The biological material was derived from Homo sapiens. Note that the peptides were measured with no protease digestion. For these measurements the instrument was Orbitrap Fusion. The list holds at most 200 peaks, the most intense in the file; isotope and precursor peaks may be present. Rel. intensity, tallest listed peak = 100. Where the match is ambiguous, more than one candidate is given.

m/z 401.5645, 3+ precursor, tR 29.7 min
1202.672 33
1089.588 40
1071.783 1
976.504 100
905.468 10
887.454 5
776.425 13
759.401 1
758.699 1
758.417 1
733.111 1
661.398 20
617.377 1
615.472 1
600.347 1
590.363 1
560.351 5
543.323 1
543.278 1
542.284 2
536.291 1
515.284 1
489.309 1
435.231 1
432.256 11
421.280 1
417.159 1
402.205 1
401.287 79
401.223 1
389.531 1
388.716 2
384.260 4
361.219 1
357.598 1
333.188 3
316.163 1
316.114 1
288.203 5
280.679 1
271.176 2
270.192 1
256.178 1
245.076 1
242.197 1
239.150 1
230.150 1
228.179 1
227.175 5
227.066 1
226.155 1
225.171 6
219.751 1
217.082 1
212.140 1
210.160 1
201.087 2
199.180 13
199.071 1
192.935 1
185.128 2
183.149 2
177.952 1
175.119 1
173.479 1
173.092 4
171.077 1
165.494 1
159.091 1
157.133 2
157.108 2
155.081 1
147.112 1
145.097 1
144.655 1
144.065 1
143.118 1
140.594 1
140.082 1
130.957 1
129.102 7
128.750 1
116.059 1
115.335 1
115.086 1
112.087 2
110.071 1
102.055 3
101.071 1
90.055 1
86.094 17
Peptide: LLAEDTKVRSA (0.99)
Mods: none
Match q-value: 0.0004
Protein: Structural maintenance of chromosomes protein 2 (SMC2, O95347)
Position in protein: 240-250
Precursor neutral mass: 1201.672 Da
Fragment assignments: 90.055 [y1 +A], 333.188 [y3 +RS], 432.256 [y4 +V], 560.351 [y5 +K], 280.679 [y5^2], 661.398 [y6 +T], 776.425 [y7 +D], 388.716 [y7^2], 905.468 [y8 +E], 976.504 [y9 +A], 1089.588 [y10 +L], 227.175 [b2 +LL], 542.284 [b5 +AED], 316.163 [y3-17], 543.323 [y5-17], 758.417 [y7-18], 759.401 [y7-17], 887.454 [y8-18], 536.291 [y10-18^2], 199.180 [a2], 1202.672 [precursor], 157.133 [internal-LA-28], 173.092 [internal-AE-28], 185.128 [internal-LA], 199.071 [internal-DT-18], 201.087 [internal-AE], 212.140 [internal-TK-18], 217.082 [internal-DT], 227.066 [internal-ED-18], 230.150 [internal-TK], 245.076 [internal-ED], 256.178 [internal-VR], 316.114 [internal-AED], 417.159 [internal-AEDT], 86.094 [immonium L/I], 102.055 [immonium E], 112.087 [immonium R-17], 228.179 [b2 isotope]